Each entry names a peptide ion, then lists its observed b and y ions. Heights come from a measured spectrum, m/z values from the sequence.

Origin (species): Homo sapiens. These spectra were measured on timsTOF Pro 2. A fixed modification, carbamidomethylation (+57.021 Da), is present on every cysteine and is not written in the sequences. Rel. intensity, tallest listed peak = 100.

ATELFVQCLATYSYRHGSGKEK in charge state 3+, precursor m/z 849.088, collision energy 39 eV
302.135 47 b3
415.219 35 b4
562.287 41 b5
661.356 49 b6
706.849 55 y12++
742.368 72 y13++
742.384 31 y7
789.414 19 b7
798.910 100 y14++
942.955 57 y16++
992.489 45 y17++
1066.023 67 y18++
1122.565 52 y19++
1187.086 45 y20++
1234.614 29 b11

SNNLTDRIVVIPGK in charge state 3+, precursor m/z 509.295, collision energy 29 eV
301.187 100 y3
316.125 33 b3
414.271 34 y4
429.209 24 b4
441.300 43 y8++
498.814 56 y9++
513.340 46 y5
530.257 27 b5
549.338 79 y10++
605.880 44 y11++
612.408 45 y6
645.284 31 b6
662.901 61 y12++
690.386 47 b13++
801.385 28 b7
914.469 29 b8
996.620 27 y9
1013.537 25 b9
1112.606 24 b10

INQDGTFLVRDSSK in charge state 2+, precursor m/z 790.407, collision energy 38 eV
228.134 87 b2
321.177 100 y3
356.193 85 b3
471.220 49 b4
528.241 58 b5
592.305 95 y5
691.373 93 y6
776.357 29 b7
804.457 72 y7
951.526 57 y8
988.510 87 b9
1052.573 8 y9
1109.595 77 y10
1144.611 70 b10
1224.622 29 y11
1259.638 54 b11
1433.702 65 b13

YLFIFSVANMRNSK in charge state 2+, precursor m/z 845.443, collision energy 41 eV
277.155 75 b2
424.223 67 b3
504.289 15 y4
537.307 61 b4
635.329 35 y5
684.376 18 b5
749.372 41 y6
820.409 89 y7
919.478 41 y8
1006.510 52 y9
1153.578 100 y10
1186.597 21 b10
1266.662 20 y11
1413.731 25 y12
1456.741 10 b12

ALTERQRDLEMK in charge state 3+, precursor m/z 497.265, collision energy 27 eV
278.153 74 y2
485.757 68 b8++
520.280 53 y4
538.287 87 y8++
542.299 6 b9++
606.820 100 b10++
653.333 47 y10++
672.340 59 b11++
709.875 90 y11++

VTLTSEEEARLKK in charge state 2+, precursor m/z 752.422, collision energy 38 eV
275.208 58 y2
314.207 28 b3
388.292 75 y3
415.255 80 b4
502.287 24 b5
544.393 52 y4
615.430 45 y5
631.330 42 b6
744.473 51 y6
760.372 31 b7
873.515 100 y7
889.415 12 b8
960.452 27 b9
1002.558 39 y8
1089.590 39 y9
1116.553 45 b10
1190.638 88 y10
1229.637 37 b11
1303.722 37 y11
1357.732 17 b12
1404.769 37 y12

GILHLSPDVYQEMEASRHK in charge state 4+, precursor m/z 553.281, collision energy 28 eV
284.172 90 y2
359.716 62 b7++
417.229 86 b8++
421.256 49 b4
429.716 38 y7++
466.764 66 b9++
494.237 92 y8++
527.305 82 y4
534.340 46 b5
548.295 23 b10++
558.267 100 y9++
598.342 100 y5
621.372 87 b6
639.798 91 y10++
689.333 47 y11++
727.385 15 y6
746.846 69 y12++
795.372 58 y13++
833.452 81 b8
838.888 99 y14++
842.406 81 b15++
858.425 67 y7
895.431 42 y15++
932.520 94 b9
987.468 57 y8
1095.583 31 b10
1115.526 32 y9

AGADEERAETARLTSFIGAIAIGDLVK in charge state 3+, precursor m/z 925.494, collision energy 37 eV
359.265 77 y3
531.314 60 y5
573.215 53 b6
644.398 78 y6
715.435 30 y7
779.876 70 b15++
828.519 49 y8
923.543 100 y18++
929.396 59 b9
956.578 41 y10
973.982 63 b19++
1066.043 80 b21++
1166.155 59 y22++
1208.609 82 b24++
1257.582 25 b12
1265.151 51 b25++
1303.762 51 y13
1314.685 59 b26++

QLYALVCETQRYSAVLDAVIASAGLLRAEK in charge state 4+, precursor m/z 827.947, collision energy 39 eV
589.334 96 b5
786.483 100 y7
857.520 23 y8
1015.589 30 y10
1128.674 59 y11
1147.596 46 b20++

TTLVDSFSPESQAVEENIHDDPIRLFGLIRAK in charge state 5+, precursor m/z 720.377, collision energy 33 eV
316.187 67 b3
415.255 38 b4
530.282 45 b5
617.314 53 b6
642.419 73 y11++
699.933 53 y12++
757.446 48 y13++
764.383 67 b7
825.976 64 y14++
851.415 39 b8
882.518 50 y15++
917.593 29 y8
948.467 64 b9
1004.060 54 y17++
1068.582 100 y18++
1077.510 31 b10
1118.116 37 y19++
1153.634 91 y20++
1164.542 32 b11
1217.664 51 y21++
1261.180 89 y22++
1283.831 52 y11